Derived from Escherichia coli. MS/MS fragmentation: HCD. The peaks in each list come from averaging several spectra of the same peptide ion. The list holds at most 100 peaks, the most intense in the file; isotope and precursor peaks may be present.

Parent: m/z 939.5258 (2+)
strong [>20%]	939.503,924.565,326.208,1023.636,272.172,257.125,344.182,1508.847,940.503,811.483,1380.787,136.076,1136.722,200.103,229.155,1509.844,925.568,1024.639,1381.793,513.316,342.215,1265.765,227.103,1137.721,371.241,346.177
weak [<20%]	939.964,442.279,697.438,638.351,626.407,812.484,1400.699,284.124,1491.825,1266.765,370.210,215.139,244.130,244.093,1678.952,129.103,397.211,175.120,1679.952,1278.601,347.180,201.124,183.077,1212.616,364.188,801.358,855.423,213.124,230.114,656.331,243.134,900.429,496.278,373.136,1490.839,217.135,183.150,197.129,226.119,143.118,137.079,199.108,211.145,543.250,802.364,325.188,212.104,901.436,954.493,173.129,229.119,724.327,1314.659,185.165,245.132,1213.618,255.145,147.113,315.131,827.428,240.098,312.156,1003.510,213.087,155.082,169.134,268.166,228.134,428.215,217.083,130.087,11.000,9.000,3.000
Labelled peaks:
175.120 y_1 +R
272.172 y_2 +P
371.241 y_3 +V
442.279 y_4 +A
513.316 y_5 +A
626.407 y_6 +L
697.438 y_7 +A
811.483 y_8 +N
924.565 y_9 +L
1023.636 y_10 +V
1136.722 y_11 +L
1265.765 y_12 +E
1380.787 y_13 +D
1508.847 y_14 +Q
1678.952 y_16 +GI
200.103 b_2 +AQ
257.125 b_3 +G
370.210 b_4 +I
855.423 b_8
954.493 b_9 +V
255.145 y_2-NH3
1491.825 y_14-NH3
183.077 b_2-NH3
240.098 b_3-NH3
724.327 b_7-H2O
342.215 a_4
827.428 a_8
169.134 int(VP-CO)
197.129 int(VP)
215.139 int(EL-CO)
228.134 int(LN)
243.134 int(EL)
244.093 int(QD)
268.166 int(AVP)
373.136 int(QDE)
812.484 y_8 13C
925.568 y_9 13C
1024.639 y_10 13C
1137.721 y_11 13C
1266.765 y_12 13C
1381.793 y_13 13C
1509.844 y_14 13C
1679.952 y_16 13C
Likeliest peptide: AQGIQDELVLNALAAVPR 0.99
PTMs: none
Theoretical neutral mass: 1877.0371 Da
Share of listed intensity explained: 55%
Backbone bonds with an ion: 16 of 17
Order taken from the database: A1-Q2